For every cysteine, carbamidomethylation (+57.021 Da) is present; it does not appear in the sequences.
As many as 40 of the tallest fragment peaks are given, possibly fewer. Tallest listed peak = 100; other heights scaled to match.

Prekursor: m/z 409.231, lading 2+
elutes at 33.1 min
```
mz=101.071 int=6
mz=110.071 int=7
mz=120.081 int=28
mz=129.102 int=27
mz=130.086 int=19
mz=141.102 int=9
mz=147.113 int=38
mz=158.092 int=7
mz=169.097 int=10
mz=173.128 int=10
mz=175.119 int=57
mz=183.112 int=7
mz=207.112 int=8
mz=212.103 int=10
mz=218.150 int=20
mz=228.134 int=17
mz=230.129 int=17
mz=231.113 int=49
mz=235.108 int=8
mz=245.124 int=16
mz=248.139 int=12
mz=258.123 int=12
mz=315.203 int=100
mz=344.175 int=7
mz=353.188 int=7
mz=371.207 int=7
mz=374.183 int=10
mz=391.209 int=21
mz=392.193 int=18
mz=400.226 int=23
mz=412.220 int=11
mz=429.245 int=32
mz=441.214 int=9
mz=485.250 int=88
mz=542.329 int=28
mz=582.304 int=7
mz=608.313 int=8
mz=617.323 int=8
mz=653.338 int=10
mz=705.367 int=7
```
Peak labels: {"147.113": "y1 +K", "218.150": "y2 +A", "315.203": "y3 +P", "429.245": "y4 +N", "542.329": "y5 +L", "129.102": "y1-H2O", "130.086": "y1-NH3", "412.220": "y4-NH3", "258.123": "b2-H2O", "371.207": "b3-H2O", "485.250": "b4-H2O", "582.304": "b5-H2O", "653.338": "b6-H2O", "101.071": "a1", "248.139": "a2", "400.226": "precursor-H2O++", "141.102": "PA-CO internal", "169.097": "PA internal", "212.103": "NP internal", "228.134": "LN internal", "120.081": "imm F"}
Proposed peptide: QFLNPAK
Confidence: high
Competing matches: n/a
Molecular formula: C38H60N10O10 | Theoretical neutral mass: 816.4494 Da | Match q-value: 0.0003 | Protein: Bestrophin-1 (BEST1, O76090) | Position in protein: 256-262 | Measured neutral mass: 816.447 Da | Stretches of unproven order: Q1-F2

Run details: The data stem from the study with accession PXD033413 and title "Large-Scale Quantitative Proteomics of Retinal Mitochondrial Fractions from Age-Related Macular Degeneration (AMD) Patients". organism=Homo sapiens. The sample: material: retinal pigment epithelium, organelle-enriched fraction; clinical group: early AMD (Minnesota Grading System stage 2). For digestion, trypsin was used. The instrument in this experiment was Orbitrap Fusion Lumos.